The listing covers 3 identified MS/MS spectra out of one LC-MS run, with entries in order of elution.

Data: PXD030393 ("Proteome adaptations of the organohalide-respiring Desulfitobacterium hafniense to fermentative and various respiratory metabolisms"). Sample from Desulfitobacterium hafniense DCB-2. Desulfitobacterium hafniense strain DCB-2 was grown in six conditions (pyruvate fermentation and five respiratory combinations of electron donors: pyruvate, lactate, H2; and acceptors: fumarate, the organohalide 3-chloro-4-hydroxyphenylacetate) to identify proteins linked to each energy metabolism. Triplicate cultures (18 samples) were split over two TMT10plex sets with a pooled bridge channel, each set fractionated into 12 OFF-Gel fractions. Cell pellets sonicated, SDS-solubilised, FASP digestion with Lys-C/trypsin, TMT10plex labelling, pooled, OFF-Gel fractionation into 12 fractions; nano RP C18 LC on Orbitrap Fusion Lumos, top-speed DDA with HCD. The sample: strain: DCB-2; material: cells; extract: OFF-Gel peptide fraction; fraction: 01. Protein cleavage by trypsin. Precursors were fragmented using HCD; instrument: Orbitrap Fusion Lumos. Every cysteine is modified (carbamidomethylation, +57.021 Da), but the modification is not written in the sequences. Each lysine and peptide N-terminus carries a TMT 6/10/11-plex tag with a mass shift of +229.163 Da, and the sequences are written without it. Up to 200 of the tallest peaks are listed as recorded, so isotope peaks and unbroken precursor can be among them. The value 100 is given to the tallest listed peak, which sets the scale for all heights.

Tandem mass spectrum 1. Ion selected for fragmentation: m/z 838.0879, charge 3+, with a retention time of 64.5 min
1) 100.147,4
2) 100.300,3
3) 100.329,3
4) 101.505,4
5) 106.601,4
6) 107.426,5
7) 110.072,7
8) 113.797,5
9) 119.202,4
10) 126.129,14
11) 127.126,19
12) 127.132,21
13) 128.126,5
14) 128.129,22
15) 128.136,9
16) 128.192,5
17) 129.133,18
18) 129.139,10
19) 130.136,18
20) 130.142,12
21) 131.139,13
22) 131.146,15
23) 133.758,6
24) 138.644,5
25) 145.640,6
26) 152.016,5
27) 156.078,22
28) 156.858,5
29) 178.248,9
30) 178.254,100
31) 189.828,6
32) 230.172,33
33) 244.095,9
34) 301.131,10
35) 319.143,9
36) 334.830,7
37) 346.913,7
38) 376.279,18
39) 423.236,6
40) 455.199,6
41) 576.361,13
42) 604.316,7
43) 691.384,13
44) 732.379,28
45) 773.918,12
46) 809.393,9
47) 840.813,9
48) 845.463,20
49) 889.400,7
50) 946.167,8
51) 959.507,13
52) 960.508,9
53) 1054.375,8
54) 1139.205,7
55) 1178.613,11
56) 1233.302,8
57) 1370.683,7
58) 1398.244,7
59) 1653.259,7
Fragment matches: 126.129 reporter ion | 127.126 reporter ion | 127.132 reporter ion | 128.126 reporter ion | 128.129 reporter ion | 128.136 reporter ion | 129.133 reporter ion | 129.139 reporter ion | 130.136 reporter ion | 130.142 reporter ion | 131.139 reporter ion | 131.146 reporter ion | 230.172 tag ion | 376.279 y1 | 576.361 y3 | 604.316 b4 | 691.384 y4 | 732.379 b5 | 845.463 b6 | 959.507 b7 | 960.508 b7 M+1 | 1370.683 b11-CH4SO
Best match: ESASQINQAM[+15.9949]EASTQDAEK
Conf.: 90%
Lower-ranked matches: none in contention
Share of listed intensity explained: 49%
Backbone bonds with an ion: 7 of 18
Precursor neutral mass: 2511.242 Da

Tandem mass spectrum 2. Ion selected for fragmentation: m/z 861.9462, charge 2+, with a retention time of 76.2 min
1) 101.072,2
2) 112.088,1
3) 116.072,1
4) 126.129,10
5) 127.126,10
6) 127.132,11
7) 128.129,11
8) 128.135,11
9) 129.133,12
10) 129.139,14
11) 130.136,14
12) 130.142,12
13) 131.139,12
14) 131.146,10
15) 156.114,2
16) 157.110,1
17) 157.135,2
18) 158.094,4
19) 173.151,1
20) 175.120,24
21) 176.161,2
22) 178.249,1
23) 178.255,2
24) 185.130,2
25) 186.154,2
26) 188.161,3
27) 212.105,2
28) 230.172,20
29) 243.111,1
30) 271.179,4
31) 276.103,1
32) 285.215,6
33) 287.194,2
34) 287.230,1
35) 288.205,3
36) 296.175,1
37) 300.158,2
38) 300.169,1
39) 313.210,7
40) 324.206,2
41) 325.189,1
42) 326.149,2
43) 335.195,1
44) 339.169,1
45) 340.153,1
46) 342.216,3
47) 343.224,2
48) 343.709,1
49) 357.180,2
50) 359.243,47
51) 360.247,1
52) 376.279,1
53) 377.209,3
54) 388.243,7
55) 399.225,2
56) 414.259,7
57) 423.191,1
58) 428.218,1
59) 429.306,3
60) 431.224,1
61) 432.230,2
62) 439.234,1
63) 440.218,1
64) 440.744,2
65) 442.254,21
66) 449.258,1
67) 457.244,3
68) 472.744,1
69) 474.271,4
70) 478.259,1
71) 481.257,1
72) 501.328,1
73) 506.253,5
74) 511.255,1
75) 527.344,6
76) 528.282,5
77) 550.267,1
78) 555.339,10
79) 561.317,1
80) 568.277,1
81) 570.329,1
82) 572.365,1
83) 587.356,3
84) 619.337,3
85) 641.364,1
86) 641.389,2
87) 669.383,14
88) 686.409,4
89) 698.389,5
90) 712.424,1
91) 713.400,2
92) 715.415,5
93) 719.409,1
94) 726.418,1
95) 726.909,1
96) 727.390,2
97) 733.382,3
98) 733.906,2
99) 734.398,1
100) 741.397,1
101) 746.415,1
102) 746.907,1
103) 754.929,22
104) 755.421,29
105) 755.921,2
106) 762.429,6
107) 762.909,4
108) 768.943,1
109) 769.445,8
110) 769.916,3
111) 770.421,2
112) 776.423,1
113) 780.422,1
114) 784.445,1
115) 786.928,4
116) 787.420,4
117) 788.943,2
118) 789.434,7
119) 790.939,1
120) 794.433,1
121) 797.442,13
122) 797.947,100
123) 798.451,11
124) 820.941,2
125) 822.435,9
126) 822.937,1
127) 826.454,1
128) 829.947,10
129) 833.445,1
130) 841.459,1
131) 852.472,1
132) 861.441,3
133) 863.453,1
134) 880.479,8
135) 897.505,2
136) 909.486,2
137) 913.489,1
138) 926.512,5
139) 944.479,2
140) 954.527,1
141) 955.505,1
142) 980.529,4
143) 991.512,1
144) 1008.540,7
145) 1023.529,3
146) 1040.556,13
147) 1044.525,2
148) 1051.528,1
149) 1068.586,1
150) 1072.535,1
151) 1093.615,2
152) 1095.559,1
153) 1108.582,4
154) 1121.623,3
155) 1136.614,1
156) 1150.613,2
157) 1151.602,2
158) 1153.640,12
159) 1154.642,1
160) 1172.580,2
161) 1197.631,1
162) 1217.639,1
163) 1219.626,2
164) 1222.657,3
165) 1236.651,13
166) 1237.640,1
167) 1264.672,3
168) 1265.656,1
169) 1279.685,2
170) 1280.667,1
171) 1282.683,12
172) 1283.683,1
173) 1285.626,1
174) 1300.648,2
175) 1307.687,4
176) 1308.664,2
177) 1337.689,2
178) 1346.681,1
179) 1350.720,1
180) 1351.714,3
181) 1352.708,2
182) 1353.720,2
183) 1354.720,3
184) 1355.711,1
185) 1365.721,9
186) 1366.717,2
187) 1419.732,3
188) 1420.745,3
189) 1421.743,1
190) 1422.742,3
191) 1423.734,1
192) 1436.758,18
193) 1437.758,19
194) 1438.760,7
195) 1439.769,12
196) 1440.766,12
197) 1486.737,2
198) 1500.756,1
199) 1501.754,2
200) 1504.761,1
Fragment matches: 101.072 immonium Q | 112.088 immonium R-NH3 | 126.129 reporter ion | 127.126 reporter ion | 127.132 reporter ion | 128.129 reporter ion | 128.135 reporter ion | 129.133 reporter ion | 129.139 reporter ion | 130.136 reporter ion | 130.142 reporter ion | 131.139 reporter ion | 131.146 reporter ion | 157.110 y1-H2O | 158.094 y1-NH3 | 175.120 y1 | 230.172 tag ion | 271.179 y2-NH3 | 288.205 y2 | 342.216 y3-NH3 | 359.243 y3 | 360.247 y3 M+1 | 377.209 b1 | 442.254 b2-CH4SO | 457.244 y4-NH3 | 474.271 y4 | 478.259 a2 | 506.253 b2 | 555.339 b3-CH4SO | 570.329 y5-NH3 | 587.356 y5 | 619.337 b3 | 669.383 b4-CH4SO | 698.389 y6-NH3 | 715.415 y6 | 733.382 b4 | 797.442 b5-CH4SO | 798.451 y7-CH4SO | 829.947 p-CH4SO++ | 926.512 y8-CH4SO | 944.479 b6-CH4SO | 1040.556 y9-CH4SO | 1072.535 b7-CH4SO | 1153.640 y10-CH4SO | 1154.642 y10-CH4SO M+1 | 1217.639 y10 | 1282.683 y11-CH4SO | 1283.683 y11-CH4SO M+1 | 1300.648 b9-CH4SO | 1346.681 y11
Best match: M[+15.9949]EINQM[+15.9949]QLDALR
Conf.: 99%
Lower-ranked matches: none in contention
Share of listed intensity explained: 42%
Backbone bonds with an ion: 10 of 11
Precursor neutral mass: 1721.878 Da

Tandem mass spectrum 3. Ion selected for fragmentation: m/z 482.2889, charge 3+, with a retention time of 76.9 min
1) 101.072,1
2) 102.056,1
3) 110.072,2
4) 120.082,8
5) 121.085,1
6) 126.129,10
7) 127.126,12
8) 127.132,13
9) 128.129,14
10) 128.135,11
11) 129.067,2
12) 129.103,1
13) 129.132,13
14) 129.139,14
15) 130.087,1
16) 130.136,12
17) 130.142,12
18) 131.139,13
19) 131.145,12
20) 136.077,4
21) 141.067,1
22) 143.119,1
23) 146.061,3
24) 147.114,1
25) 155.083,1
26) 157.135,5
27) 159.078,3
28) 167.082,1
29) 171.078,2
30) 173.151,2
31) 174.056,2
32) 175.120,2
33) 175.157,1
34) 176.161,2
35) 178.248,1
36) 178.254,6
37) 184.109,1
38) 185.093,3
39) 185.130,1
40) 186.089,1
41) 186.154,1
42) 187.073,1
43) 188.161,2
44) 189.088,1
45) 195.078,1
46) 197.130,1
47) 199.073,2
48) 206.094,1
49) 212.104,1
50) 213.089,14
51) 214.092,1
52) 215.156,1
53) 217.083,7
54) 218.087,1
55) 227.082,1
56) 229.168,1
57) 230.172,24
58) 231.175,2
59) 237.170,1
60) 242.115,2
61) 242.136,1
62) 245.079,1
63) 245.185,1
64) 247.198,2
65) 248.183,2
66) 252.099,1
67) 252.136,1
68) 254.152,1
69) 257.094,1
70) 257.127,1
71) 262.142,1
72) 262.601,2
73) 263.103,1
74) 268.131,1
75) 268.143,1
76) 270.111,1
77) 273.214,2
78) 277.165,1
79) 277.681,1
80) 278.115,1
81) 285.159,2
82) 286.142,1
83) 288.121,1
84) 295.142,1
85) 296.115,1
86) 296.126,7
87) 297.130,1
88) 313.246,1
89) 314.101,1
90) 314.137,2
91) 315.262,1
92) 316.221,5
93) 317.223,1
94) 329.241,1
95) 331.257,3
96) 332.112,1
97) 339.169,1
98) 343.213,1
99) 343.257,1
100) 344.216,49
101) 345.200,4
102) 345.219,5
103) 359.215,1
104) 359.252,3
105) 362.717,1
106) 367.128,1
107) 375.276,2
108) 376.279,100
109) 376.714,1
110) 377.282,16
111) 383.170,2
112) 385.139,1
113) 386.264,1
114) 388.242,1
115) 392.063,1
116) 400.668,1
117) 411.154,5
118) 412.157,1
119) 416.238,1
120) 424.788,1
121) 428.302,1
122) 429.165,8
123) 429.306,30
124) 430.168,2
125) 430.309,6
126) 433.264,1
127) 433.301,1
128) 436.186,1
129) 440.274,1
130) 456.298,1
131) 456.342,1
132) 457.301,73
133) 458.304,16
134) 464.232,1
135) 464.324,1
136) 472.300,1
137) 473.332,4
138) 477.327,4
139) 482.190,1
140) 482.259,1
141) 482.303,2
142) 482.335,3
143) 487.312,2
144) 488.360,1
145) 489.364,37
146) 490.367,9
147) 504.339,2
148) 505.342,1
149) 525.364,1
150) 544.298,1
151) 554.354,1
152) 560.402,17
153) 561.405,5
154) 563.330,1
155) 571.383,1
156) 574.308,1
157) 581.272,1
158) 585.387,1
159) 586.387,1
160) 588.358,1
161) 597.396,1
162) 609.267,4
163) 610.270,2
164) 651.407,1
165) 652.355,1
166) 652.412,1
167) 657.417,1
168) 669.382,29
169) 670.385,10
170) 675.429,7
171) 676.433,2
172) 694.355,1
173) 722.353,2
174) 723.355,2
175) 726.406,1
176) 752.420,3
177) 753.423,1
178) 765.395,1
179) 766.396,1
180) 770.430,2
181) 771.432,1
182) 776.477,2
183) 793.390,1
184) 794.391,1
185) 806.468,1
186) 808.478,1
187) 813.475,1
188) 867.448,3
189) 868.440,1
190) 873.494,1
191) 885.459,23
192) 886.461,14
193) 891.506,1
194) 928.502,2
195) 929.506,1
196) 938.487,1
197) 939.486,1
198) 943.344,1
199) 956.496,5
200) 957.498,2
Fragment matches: 126.129 reporter ion | 127.126 reporter ion | 127.132 reporter ion | 128.129 reporter ion | 128.135 reporter ion | 129.132 reporter ion | 129.139 reporter ion | 130.136 reporter ion | 130.142 reporter ion | 131.139 reporter ion | 131.145 reporter ion | 157.135 internal AI-CO | 159.078 internal DA-CO | 185.093 internal PD-CO | 185.130 internal AI | 187.073 internal DA | 189.088 internal DT-CO | 199.073 internal DT-H2O | 213.089 internal PD | 214.092 internal PD M+1 | 217.083 internal DT | 218.087 internal DT M+1 | 230.172 tag ion | 231.175 tag ion M+1 | 245.185 y2++ | 270.111 internal TDA-H2O | 288.121 internal TDA | 296.126 internal PDT-H2O | 297.130 internal PDT-H2O M+1 | 314.101 internal DTD-H2O | 314.137 internal PDT | 316.221 a1 | 317.223 a1 M+1 | 332.112 internal DTD | 344.216 b1 | 345.219 b1 M+1 | 359.252 y1-NH3 | 376.279 y1 | 377.282 y1 M+1 | 429.165 internal PDTD | 429.306 a2 | 430.168 internal PDTD M+1 | 430.309 a2 M+1 | 440.274 b2-NH3 | 457.301 b2 | 458.304 b2 M+1 | 489.364 y2 | 490.367 y2 M+1 | 554.354 b3 | 560.402 y3 | 561.405 y3 M+1 | 652.355 b4-NH3 | 657.417 y4-H2O | 669.382 b4 | 670.385 b4 M+1 | 675.429 y4 | 676.433 y4 M+1 | 752.420 b5-H2O | 753.423 b5-H2O M+1 | 770.430 b5 | 771.432 b5 M+1 | 776.477 y5 | 867.448 b6-H2O | 868.440 b6-NH3 | 873.494 y6-H2O | 885.459 b6 | 886.461 b6 M+1 | 891.506 y6 | 928.502 a7 | 929.506 a7 M+1 | 938.487 b7-H2O | 939.486 b7-H2O M+1 | 956.496 b7 | 957.498 b7 M+1
Best match: NIPDTDAIK
Conf.: 99%
Lower-ranked matches: none in contention
Share of listed intensity explained: 80%
Backbone bonds with an ion: 8 of 8
Precursor neutral mass: 1443.845 Da